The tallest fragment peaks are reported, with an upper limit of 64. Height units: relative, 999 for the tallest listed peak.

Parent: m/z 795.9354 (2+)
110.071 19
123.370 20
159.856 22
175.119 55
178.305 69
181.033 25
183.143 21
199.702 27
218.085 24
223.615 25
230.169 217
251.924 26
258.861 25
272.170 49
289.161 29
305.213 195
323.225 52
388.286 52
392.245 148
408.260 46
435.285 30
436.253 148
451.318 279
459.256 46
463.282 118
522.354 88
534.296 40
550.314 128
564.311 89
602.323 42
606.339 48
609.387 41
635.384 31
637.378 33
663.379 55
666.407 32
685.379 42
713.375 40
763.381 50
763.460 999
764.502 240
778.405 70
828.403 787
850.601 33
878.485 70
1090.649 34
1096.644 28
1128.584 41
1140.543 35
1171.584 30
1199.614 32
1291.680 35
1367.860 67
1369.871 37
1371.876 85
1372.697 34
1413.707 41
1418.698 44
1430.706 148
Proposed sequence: [TMTpro]-SASYDPGSAK[TMTpro]
Certainty: 99%
Modified residues: a TMTpro tag on the N-terminus and a TMTpro tag on K10; Explained intensity: 57%; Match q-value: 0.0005; Source protein: Carbonic anhydrase 3 (Ca3, P16015); Protein positions: 48-57; Protein's organism: Mus musculus; Neutral mass: 1589.856 Da; Order not fixed by the main ion series: none
Peak labels:
763.460	y5
828.403	b5
451.318	y1
305.213	whole tag
392.245	b1
550.314	b3
463.282	b2
522.354	y2
878.485	y6
685.379	a4
609.387	y3
1128.584	y8
713.375	b4
1140.543	b9
666.407	y4
1199.614	y9
435.285	a2

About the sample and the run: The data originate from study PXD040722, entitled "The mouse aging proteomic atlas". The sample was obtained from Mus musculus. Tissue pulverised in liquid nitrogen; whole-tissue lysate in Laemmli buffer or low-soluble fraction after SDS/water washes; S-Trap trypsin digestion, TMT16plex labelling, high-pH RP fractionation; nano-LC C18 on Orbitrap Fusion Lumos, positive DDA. Recorded for this sample: strain: C57BL/6J; genotype: wild type; mixed in run: ages 6, 15, 24 and 30 months. enzyme=trypsin. Note that the instrument was Orbitrap Fusion Lumos.